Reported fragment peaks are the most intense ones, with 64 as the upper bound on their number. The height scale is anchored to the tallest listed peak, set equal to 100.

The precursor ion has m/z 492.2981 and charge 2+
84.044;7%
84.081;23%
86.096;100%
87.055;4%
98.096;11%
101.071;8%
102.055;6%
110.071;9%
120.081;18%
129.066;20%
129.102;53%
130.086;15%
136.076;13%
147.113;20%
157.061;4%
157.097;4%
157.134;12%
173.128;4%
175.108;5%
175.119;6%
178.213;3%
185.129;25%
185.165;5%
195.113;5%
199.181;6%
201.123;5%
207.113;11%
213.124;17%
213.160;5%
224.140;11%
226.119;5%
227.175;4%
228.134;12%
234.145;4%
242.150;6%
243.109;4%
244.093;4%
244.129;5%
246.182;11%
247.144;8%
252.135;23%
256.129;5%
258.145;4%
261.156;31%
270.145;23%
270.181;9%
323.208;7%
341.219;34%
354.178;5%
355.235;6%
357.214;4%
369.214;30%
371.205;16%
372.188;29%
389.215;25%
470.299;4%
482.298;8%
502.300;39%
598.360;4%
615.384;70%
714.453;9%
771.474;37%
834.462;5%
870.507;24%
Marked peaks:
147.113	y1+
261.156	y2+
502.300	y4+
714.453	y6+
157.061	b1+
270.145	b2+
482.298	b4+
129.102	y1-H2O+
130.086	y1-NH3+
244.129	y2-NH3+
357.214	y3-NH3+
252.135	b2-H2O+
129.066	a1+
242.150	a2+
355.235	a3+
341.219	int. LVQ
84.044	imm Q-NH3
84.081	imm K-NH3
86.096	imm L/I
87.055	imm N
101.071	imm Q
Peptide call: [Acetyl]-NILVQINK
Estimated probability: 0.45
Next best: [Acetyl]-NIVLQINK [0.40]; [Acetyl]-NILVIQNK [0.10]

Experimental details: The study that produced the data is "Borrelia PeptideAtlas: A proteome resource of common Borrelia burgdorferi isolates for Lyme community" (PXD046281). Sample from Borreliella burgdorferi. Conditions of this sample: run type: fraction series; strain: B31-5A4; extract: total proteome, high pH reversed-phase fractionation; fraction: fraction 8.